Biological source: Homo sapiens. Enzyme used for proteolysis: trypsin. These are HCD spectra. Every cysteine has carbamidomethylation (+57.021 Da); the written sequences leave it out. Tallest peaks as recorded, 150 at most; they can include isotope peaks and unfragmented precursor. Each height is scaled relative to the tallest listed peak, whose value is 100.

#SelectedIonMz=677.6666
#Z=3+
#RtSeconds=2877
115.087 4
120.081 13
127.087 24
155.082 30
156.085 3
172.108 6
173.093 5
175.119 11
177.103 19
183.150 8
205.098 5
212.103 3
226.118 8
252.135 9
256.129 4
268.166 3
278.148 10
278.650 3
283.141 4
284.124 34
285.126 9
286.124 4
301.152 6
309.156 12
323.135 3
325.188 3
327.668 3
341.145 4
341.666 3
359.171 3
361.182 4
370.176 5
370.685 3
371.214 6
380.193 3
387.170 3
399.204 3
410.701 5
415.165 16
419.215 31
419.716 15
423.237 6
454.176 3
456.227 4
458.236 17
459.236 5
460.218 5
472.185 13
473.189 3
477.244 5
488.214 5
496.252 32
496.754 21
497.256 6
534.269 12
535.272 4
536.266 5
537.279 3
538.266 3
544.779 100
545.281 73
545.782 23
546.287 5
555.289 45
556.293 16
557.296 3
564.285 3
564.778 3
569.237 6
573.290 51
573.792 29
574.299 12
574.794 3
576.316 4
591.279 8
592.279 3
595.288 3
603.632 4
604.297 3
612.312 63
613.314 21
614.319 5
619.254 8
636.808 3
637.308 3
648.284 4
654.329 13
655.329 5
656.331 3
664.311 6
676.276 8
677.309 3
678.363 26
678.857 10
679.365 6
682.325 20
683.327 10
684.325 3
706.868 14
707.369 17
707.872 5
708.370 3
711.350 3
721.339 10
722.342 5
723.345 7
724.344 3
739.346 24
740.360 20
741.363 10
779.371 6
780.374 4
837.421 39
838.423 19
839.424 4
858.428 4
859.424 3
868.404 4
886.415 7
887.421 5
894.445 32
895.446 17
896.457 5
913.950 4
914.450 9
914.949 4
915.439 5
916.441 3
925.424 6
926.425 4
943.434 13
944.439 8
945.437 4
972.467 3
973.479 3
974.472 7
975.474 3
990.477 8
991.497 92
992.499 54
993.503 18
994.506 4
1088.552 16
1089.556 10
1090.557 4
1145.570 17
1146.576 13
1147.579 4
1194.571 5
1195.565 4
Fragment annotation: {"544.779": "y11^2+", "991.497": "y10", "545.281": "y11^2+ 13C", "612.312": "y6", "992.499": "y10 13C", "573.290": "y12^2+", "555.289": "y5", "837.421": "y8", "284.124": "int. PGE", "496.252": "y10^2+", "894.445": "y9", "419.215": "y8^2+", "155.082": "int. PG", "573.792": "y12^2+ 13C", "127.087": "int. PG-CO", "545.782": "y11^2+ 13C2", "496.754": "y10^2+ 13C", "613.314": "y6 13C", "177.103": "a2", "838.423": "y8 13C", "993.503": "y10 13C2", "895.446": "y9 13C", "707.369": "y15^2+ 13C", "458.236": "y4", "1145.570": "y12", "556.293": "y5 13C", "415.165": "int. PGEM", "1088.552": "y11", "419.716": "y8^2+ 13C", "706.868": "y15^2+", "1146.576": "y12 13C", "943.434": "b10", "120.081": "immonium F", "472.185": "int. PGEMG", "309.156": "int. GPPG", "534.269": "int. PPGPQG", "574.299": "y12^2+ 13C2", "175.119": "y1", "1089.556": "y11 13C", "278.148": "y5^2+", "252.135": "int. GPP", "285.126": "int. PGE 13C", "619.254": "b6", "226.118": "int. PQ", "944.439": "b10 13C", "723.345": "y7-NH3", "886.415": "b9", "974.472": "y10-NH3", "497.256": "y10^2+ 13C2", "569.237": "int. PGEMGP", "925.424": "b10-H2O", "459.236": "y4 13C", "707.872": "y15^2+ 13C2", "896.457": "y9 13C2", "205.098": "b2", "460.218": "a5", "488.214": "b5", "477.244": "int. PPGPQ", "887.421": "b9 13C", "410.701": "y8-NH3^2+", "915.439": "a10", "546.287": "y11^2+ 13C3", "536.266": "y11-NH3^2+", "1194.571": "b13", "614.319": "y6 13C2", "868.404": "b9-H2O", "535.272": "int. PPGPQG 13C", "913.950": "y19^2+", "839.424": "y8 13C2", "1147.579": "y12 13C2", "945.437": "b10 13C2", "283.141": "int. GPQ", "286.124": "int. MGP", "1195.565": "b13 13C", "994.506": "y10 13C3", "926.425": "b10-H2O 13C", "361.182": "y3", "1090.557": "y11 13C2", "268.166": "int. GPI", "724.344": "y7-NH3 13C", "399.204": "int. MGPI", "473.189": "int. PGEMG 13C", "557.296": "y5 13C2", "975.474": "y10-NH3 13C", "538.266": "y5-NH3", "380.193": "int. PGPQ", "278.650": "y5^2+ 13C", "325.188": "int. GPIG", "916.441": "a10 13C", "537.279": "y5-H2O", "156.085": "int. PG 13C", "564.778": "y12-NH3^2+", "370.685": "y7^2+", "595.288": "y6-NH3", "359.171": "b4", "708.370": "y15^2+ 13C3", "564.285": "y12-H2O^2+"}
Peptide call: GFPGEMGPIGPPGPQGPPGER
Reliability: high, 99%
Modified residues: none | Theoretical neutral mass: 2029.9680 Da | Precursor mass error: +4.9 ppm | Matched intensity: 80% | Backbone bonds with an ion: 15 of 20 | Protein match: Collagen alpha-1(X) chain (COL10A1, Q03692) | Protein's organism: Homo sapiens | Precursor neutral mass: 2029.978 Da